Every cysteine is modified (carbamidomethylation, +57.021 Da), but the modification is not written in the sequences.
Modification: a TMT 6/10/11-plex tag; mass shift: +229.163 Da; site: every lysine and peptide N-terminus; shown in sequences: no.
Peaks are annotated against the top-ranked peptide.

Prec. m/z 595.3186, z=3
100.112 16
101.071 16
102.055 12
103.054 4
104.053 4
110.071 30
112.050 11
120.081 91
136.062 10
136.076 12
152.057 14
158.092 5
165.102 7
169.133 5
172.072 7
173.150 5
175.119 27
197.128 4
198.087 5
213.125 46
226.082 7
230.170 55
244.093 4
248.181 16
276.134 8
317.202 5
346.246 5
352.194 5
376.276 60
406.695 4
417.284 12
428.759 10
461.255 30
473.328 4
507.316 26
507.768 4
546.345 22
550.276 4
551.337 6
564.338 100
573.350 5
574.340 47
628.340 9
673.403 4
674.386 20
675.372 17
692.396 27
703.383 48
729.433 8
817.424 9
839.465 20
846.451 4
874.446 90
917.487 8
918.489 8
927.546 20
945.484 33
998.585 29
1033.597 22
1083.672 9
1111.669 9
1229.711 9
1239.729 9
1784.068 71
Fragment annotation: {"564.34": "y3", "120.08": "imm F", "874.45": "b7", "376.28": "y1", "230.17": "whole tag", "703.38": "b5", "574.34": "b4", "945.48": "b8", "461.26": "b3", "692.40": "y4", "507.32": "y2", "546.35": "a4", "674.39": "y4-18", "839.47": "y5", "675.37": "y4-17", "101.07": "imm Q", "102.06": "imm E", "817.42": "b6", "918.49": "a8 13C", "276.13": "int. FQ", "917.49": "a8", "226.08": "int. EN-18", "172.07": "int. NG", "317.20": "b1", "104.05": "imm M", "244.09": "int. EN", "846.45": "a7"}
Rank 1: SSGIENGAFQGMK 99%
Mods: only the fixed ones
Chemical formula: C71[13C]8H128N18[15N]2O24S
Precursor error: -0.0 ppm
Intensity explained: 62%
Bonds covered: 11 of 12
Neutral mass: 1782.934 Da
Order not shown by the fragments: S2-G3

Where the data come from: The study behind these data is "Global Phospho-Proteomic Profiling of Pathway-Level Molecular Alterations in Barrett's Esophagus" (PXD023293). Biological source: Homo sapiens. The sample: material: esophageal biopsy; multiplexed: Barrett's esophagus, paired adjacent normal and non-Barrett's control biopsies. Peptides were produced with trypsin as the protease. Instrument for these spectra: Q Exactive HF-X. Peaks come from MaxQuant's processed lists, in which most multiply charged fragments are given as 1+.